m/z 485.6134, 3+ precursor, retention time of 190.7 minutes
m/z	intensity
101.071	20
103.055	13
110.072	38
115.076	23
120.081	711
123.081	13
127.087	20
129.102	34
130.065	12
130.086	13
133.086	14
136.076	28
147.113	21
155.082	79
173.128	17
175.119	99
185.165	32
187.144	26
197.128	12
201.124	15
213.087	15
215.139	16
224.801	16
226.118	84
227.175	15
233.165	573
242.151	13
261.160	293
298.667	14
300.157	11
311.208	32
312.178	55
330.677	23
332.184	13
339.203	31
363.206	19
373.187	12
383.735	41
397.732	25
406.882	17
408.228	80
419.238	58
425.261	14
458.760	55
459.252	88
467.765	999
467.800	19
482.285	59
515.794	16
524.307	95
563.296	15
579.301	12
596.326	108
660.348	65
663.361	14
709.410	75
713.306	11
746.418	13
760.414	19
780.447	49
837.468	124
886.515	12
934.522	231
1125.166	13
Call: FLFLPGALNGLHR
Est. probability: 99%
PTMs: none
Elemental formula: C70H107N19O15
Precursor error: -0.7 ppm
Order not shown by the fragments: F1-L2
Peak assignments: 110.072 = H immonium | 120.081 = F immonium | 127.087 = int(PG-CO) | 155.082 = int(PG) | 175.119 = y1 | 226.118 = int(PGA) | 233.165 = a2 | 242.151 = int(GAL) | 261.160 = b2 | 298.667 = y5^2+ | 312.178 = y2 | 339.203 = int(LPGA) | 408.228 = b3 | 419.238 = y8^2+ | 425.261 = y3 | 459.252 = y9-NH3^2+ | 467.765 = y9^2+ | 482.285 = y4 | 515.794 = y10-NH3^2+ | 524.307 = y10^2+ | 579.301 = y5-NH3 | 596.326 = y5 | 709.410 = y6 | 746.418 = b7 | 780.447 = y7 | 837.468 = y8 | 934.522 = y9

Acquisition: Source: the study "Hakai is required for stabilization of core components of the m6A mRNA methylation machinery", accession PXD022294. Sampled organism(s): Drosophila melanogaster. Sample details: strain: S2R+; material: cells; genotype: control knockdown (lacZ dsRNA). Digested with trypsin. Spectra from Q Exactive Plus, fragmentation method HCD.